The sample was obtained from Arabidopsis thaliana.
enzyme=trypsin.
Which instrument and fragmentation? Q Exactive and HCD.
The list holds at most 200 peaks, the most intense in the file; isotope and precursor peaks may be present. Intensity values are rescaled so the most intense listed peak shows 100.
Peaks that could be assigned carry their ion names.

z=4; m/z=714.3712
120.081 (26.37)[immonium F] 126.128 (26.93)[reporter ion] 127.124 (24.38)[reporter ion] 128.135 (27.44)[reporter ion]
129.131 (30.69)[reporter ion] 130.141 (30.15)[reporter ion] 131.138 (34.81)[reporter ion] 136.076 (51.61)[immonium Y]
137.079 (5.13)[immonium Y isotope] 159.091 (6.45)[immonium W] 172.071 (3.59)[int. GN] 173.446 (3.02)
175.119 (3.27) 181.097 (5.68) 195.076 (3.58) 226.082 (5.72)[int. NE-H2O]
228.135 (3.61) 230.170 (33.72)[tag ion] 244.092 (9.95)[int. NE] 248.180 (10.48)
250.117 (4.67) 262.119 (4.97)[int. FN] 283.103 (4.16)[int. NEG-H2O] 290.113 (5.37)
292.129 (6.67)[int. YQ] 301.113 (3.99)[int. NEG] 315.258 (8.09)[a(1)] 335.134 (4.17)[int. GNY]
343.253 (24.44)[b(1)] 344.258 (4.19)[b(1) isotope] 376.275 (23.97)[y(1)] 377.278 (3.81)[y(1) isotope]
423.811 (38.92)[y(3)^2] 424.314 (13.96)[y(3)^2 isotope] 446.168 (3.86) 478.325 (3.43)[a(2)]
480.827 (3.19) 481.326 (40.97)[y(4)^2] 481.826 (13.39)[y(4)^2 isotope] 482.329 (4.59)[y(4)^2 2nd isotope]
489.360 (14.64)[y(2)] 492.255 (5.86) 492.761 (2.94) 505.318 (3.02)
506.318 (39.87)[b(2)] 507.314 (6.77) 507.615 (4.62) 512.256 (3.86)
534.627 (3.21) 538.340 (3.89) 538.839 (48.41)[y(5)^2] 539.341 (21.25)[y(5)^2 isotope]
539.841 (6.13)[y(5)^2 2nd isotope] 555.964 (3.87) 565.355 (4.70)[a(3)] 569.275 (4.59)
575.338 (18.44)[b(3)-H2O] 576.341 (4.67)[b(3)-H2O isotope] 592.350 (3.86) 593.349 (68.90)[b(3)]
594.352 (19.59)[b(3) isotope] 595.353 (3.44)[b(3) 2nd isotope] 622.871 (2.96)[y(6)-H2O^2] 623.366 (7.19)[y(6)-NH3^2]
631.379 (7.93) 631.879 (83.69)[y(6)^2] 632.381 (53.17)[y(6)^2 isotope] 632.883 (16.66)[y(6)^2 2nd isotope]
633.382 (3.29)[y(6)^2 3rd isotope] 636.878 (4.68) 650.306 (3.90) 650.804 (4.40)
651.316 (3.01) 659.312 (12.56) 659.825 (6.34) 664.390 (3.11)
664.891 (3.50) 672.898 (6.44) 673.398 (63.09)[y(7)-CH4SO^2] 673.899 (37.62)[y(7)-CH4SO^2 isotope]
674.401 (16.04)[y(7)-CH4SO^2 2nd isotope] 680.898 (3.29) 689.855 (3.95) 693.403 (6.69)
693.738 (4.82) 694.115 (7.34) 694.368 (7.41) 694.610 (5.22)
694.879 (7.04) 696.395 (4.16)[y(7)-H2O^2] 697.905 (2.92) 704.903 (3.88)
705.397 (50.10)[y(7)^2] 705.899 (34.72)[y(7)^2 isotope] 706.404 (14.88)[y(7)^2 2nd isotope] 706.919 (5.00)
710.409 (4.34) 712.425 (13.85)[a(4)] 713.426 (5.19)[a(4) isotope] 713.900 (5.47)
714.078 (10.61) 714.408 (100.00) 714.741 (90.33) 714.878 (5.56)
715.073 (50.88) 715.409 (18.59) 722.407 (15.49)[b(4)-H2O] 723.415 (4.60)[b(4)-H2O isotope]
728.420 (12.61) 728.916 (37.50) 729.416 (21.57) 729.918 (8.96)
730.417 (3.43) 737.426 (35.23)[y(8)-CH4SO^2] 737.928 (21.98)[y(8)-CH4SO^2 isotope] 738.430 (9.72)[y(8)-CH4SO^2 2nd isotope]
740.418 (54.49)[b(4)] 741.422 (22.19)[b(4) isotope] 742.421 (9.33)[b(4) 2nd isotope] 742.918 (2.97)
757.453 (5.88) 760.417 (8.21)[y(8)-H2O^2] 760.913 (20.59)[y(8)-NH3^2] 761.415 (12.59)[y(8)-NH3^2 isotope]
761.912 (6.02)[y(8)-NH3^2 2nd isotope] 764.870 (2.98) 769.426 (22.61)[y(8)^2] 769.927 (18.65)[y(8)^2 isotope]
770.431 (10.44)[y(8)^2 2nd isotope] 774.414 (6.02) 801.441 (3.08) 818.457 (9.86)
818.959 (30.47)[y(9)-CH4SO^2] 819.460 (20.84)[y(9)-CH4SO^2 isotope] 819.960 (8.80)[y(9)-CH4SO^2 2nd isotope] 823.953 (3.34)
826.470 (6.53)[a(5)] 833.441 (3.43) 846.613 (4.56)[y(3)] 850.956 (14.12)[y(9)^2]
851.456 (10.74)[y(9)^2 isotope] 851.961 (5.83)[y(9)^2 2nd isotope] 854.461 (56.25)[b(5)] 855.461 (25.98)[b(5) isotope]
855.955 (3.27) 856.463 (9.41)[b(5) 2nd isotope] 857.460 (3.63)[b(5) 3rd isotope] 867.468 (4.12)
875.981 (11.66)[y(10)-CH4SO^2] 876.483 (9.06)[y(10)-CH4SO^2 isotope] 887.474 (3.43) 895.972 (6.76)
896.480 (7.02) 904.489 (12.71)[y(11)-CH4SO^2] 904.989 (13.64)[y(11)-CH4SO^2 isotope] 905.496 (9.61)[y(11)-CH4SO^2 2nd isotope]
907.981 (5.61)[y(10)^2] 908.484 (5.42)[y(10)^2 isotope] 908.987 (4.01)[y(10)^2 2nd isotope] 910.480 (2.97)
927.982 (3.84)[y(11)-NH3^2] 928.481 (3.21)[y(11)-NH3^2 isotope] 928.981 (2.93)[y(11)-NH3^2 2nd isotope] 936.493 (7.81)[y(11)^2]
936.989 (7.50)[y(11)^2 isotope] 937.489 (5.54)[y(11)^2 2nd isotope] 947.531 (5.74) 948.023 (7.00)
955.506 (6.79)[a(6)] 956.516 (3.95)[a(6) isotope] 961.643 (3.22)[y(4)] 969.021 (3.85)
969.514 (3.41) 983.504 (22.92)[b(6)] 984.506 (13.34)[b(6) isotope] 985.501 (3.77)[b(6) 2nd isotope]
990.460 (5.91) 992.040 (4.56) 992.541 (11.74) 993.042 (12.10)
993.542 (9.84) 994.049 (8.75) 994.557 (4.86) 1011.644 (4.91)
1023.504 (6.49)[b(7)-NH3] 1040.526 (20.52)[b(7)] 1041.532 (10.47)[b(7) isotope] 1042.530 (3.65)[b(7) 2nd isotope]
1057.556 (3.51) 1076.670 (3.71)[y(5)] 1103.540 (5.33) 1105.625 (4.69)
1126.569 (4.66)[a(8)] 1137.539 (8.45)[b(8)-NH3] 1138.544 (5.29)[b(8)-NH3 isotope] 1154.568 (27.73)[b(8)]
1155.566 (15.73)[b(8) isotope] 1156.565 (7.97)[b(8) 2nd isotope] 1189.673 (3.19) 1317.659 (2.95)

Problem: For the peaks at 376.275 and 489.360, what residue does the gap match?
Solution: The spacing comes out at 113.085. That corresponds to leucine or isoleucine (L/I), residue mass 113.084.

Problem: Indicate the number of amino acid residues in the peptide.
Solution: Its length is 17 residues.

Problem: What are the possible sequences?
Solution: [TMT6plex]-IYSFNEGNYQM[Oxidation]WDDK[TMT6plex]LK[TMT6plex]
Probability: 99%

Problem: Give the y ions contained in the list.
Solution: y1, y2, y3, y4, y5, y6, y7, y8, y9, y10 and y11.

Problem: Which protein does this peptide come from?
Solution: Fructose-1,6-bisphosphatase 1, chloroplastic (CFBP1, P25851), residues 293 to 309 (not unique: other genes encoding it, 1).

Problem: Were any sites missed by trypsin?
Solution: Total missed: 1 (after K15).

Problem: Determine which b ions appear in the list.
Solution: b1, b2, b3, b4, b5, b6, b7 and b8.